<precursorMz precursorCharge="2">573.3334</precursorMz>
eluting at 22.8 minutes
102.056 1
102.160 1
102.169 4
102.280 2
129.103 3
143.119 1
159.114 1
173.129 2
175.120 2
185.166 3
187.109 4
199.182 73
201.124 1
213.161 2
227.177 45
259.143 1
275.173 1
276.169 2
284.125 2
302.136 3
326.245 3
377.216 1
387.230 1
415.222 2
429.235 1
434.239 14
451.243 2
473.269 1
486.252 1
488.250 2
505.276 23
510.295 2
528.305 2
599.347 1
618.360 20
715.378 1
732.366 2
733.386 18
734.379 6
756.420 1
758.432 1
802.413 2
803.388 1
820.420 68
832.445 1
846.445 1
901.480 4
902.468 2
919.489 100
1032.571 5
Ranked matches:
1. LIVSDIAGTTR - 99%
Mods: none | Error: +6.2 ppm | From protein: GTPase Der (der, A0A4P6HIC9) | Protein positions: 205-215 | Measured neutral mass: 1144.652 Da | Residues the ladder does not order: none
What each peak is:
mz,ion
159.114,int VS-CO
175.120,y1
185.166,int IV-CO
187.109,int VS
199.182,a2
213.161,int IV
227.177,b2
259.143,y2-NH3
276.169,y2
284.125,int VSD-H2O
302.136,int VSD
326.245,b3
377.216,y3
415.222,int IVSD
434.239,y4
451.243,y9-H2O++
488.250,y5-NH3
505.276,y5
510.295,b5-H2O
528.305,b5
618.360,y6
715.378,y7-H2O
733.386,y7
802.413,y8-H2O
803.388,y8-NH3
820.420,y8
901.480,y9-H2O
902.468,y9-NH3
919.489,y9
1032.571,y10

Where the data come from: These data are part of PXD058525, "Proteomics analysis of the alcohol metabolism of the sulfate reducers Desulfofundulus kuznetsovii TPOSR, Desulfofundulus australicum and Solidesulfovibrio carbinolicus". Sample details: material: cells; genotype: wild type; treatment: electron donor: ethanol; dose: 20 mM; medium: sulfate basal medium with cobalt and vitamin B12; time: mid-exponential phase. Cleaved with trypsin. Note that the data were acquired on Orbitrap Exploris 480 with HCD fragmentation.